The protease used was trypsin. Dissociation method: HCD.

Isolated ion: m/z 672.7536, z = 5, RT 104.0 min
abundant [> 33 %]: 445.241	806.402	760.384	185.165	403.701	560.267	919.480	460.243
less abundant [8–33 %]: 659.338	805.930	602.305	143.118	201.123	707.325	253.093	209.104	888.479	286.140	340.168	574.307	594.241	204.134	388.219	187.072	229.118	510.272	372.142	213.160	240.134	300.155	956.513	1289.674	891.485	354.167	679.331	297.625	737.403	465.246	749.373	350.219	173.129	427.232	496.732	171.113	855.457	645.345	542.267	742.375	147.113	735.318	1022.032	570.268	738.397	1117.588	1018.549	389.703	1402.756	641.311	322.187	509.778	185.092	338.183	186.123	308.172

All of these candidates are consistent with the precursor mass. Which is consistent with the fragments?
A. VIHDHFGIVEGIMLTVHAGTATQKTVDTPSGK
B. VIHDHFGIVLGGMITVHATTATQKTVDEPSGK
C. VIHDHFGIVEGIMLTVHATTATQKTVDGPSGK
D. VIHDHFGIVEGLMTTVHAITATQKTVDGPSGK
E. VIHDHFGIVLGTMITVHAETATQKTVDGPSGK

Answer D: VIHDHFGIVEGLMTTVHAITATQKTVDGPSGK. How many b and y ions does each candidate match? 20 for A, 14 for B, 26 for C, 29 for D and 22 for E.

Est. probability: 0.99
Assignments: {"147.113": "y1", "204.134": "y2", "388.219": "y4", "445.241": "y5", "560.267": "y6", "659.338": "y7", "760.384": "y8", "888.479": "y9", "1117.588": "y11", "1289.674": "y13", "645.345": "y13^2", "1402.756": "y14", "737.403": "y15^2", "805.930": "y16^2", "855.457": "y17^2", "956.513": "y19^2", "1022.032": "y20^2", "738.397": "y22^3", "213.160": "b2", "350.219": "b3", "465.246": "b4", "602.305": "b5", "749.373": "b6", "806.402": "b7", "403.701": "b7^2", "919.480": "b8", "460.243": "b8^2", "1018.549": "b9", "509.778": "b9^2", "186.123": "y2-H2O", "427.232": "y5-H2O", "742.375": "y8-H2O", "185.165": "a2", "574.307": "a5", "891.485": "a8", "143.118": "internal-GI-CO", "171.113": "internal-GI", "173.129": "internal-TV-CO", "185.092": "internal-PS", "187.072": "internal-EG", "201.123": "internal-TV", "209.104": "internal-HA", "229.118": "internal-VE", "253.093": "internal-HD", "286.140": "internal-VEG", "300.155": "internal-EGL", "308.172": "internal-VHA", "322.187": "internal-HAI", "338.183": "internal-TVH"}